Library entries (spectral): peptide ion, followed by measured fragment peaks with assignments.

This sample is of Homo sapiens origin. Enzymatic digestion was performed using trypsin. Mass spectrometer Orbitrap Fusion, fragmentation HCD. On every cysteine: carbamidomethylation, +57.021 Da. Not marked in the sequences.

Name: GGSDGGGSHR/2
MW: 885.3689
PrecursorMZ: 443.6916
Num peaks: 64
127.0500 2 internal GS-H2O
129.1023 12
145.0606 5 internal GS
156.0764 6
157.0607 10
158.0919 2 y1-NH3+
174.0873 4 a3+
175.0714 4 internal SD-CO
175.1189 35 y1+
184.0714 8 b3-H2O+
185.0553 4 internal SD-H2O
202.0823 9 b3+
203.0661 10 internal SD
224.0667 2
228.6195 4
242.0769 7 internal GSD-H2O
252.1442 3
257.1308 6 y5++
260.0869 2 internal GSD
271.1044 4
281.0888 3
285.6407 13 y6++
295.1508 5 y2-NH3+
299.0981 8 b4-H2O+
311.1004 2
312.1778 11 y2+
317.1087 4 b4+
334.1494 6 y7-H2O++
343.1555 6 y7++
356.1208 2 b5-H2O+
368.1684 3
368.6584 3
377.6644 7 y8-H2O++
385.2099 4
386.6702 4 y8++
394.2166 9
396.1607 2
397.1690 3
397.6652 2
399.2102 9 y3+
406.1763 5 y9-H2O++
414.1769 2
415.1826 3 y9++
434.7123 2
440.2368 2
456.2320 25 y4+
496.2221 4 y5-NH3+
510.2418 4
513.2523 38 y5+
541.2824 8
552.2639 4 y6-H2O+
553.2494 7 y6-NH3+
570.2748 100 y6+
650.2634 2
667.2926 9 y7-H2O+
668.2847 7
670.3278 12
685.3008 42 y7+
739.3501 5
740.3352 5
754.3228 4 y8-H2O+
757.3587 42
767.3402 3
772.3344 10 y8+
P(correct): 0.99